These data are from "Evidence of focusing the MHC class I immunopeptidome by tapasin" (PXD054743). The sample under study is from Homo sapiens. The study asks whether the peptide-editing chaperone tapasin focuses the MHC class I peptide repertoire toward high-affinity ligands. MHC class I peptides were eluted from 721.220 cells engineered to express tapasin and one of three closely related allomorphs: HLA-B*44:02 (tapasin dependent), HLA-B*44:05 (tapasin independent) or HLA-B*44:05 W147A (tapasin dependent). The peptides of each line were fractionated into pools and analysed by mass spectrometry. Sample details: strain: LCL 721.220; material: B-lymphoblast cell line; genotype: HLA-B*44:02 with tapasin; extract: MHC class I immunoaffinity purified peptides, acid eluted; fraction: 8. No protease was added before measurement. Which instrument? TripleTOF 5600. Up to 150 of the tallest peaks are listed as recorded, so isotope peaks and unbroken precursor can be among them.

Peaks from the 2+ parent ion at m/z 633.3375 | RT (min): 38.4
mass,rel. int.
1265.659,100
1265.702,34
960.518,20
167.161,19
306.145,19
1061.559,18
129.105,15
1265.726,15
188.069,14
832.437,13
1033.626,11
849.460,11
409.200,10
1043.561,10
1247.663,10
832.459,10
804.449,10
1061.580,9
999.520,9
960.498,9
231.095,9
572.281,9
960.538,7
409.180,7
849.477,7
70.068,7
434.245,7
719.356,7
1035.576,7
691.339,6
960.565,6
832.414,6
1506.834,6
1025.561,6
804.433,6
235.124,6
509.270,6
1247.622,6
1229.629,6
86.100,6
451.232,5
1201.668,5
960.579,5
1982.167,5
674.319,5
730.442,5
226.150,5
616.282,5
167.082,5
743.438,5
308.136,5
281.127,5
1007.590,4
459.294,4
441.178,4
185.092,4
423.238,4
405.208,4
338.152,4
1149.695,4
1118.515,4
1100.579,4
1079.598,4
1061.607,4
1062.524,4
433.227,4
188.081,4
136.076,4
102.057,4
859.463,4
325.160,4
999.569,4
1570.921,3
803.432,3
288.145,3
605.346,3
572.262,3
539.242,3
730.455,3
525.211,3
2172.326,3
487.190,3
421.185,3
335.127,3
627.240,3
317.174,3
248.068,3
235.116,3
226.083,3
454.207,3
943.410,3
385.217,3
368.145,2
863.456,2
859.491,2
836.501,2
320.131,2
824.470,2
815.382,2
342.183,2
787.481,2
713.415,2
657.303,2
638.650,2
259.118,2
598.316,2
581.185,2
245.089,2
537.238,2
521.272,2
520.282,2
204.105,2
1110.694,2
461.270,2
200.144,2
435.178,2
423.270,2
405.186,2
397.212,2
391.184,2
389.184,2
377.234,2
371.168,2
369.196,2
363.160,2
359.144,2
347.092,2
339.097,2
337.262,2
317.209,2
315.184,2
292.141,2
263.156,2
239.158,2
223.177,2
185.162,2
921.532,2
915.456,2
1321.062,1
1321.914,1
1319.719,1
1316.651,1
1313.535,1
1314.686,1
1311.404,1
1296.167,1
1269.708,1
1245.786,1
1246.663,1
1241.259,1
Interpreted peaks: y2 +TW at 306.145, y3 +K at 434.245, y7 at 921.532, y7(2+) at 461.270, y8 +N at 1035.576, b2 +TE at 231.095, b5 +NAR at 572.281, b6 +F at 719.356, b7 +L at 832.437, b8 +K at 960.518, b9 +T at 1061.580, b9-H2O at 1043.561, imm(E) at 102.057
Call: TENARFLKTW (0.99)
PTMs: none; Chemical formula: C58H88N16O16; Precursor error: +3.2 ppm; Explained intensity: 14%; Source protein: Renal cancer differentiation gene 1 protein (C4orf46, Q504U0); Location: 89-98; Precursor neutral mass: 1264.660 Da